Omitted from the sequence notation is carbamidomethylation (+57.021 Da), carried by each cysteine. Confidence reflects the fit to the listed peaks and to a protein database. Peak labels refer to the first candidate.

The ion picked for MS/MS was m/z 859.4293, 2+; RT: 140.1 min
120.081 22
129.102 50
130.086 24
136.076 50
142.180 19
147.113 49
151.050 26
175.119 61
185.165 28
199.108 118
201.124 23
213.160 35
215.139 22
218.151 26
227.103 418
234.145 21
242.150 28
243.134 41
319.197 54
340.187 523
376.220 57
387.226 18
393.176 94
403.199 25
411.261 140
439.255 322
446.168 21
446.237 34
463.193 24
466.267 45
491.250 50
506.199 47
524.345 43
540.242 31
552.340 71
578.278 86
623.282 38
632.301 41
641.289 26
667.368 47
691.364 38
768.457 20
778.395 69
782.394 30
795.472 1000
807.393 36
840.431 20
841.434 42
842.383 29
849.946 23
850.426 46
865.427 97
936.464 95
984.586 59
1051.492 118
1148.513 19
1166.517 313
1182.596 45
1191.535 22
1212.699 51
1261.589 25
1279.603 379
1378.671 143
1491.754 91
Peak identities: 129.102 = y1-H2O; 130.086 = y1-NH3; 147.113 = y1; 185.165 = int LV-CO; 199.108 = a2; 201.124 = int SL; 213.160 = int LV; 215.139 = int EL-CO; 227.103 = b2; 243.134 = int EL; 340.187 = b3; 376.220 = y3; 411.261 = a4; 439.255 = b4; 491.250 = y4; 524.345 = a5; 552.340 = b5; 578.278 = y5; 667.368 = b6; 691.364 = y6; 778.395 = y7; 782.394 = b7; 850.426 = precursor-H2O++; 865.427 = y8; 936.464 = y9; 1051.492 = y10; 1148.513 = y11-H2O; 1166.517 = y11; 1261.589 = y12-H2O; 1279.603 = y12; 1378.671 = y13; 1491.754 = y14
Best candidate: PELVIDDASSLSDTQK
Assignment confidence: 0.99
PTMs: none
Error: +1.3 ppm
Share of listed intensity explained: 63%
Bond coverage: 13 of 15
Neutral mass: 1716.844 Da
Termini: one end was not made by the enzyme
Residues whose order the peaks leave open: P1-E2, T14-Q15

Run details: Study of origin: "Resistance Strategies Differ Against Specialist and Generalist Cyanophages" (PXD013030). Sample conditions: organism: Synechococcus; treatment: cyanophage infection. The digesting enzyme was trypsin. MS instrument: Q Exactive | fragmentation: HCD.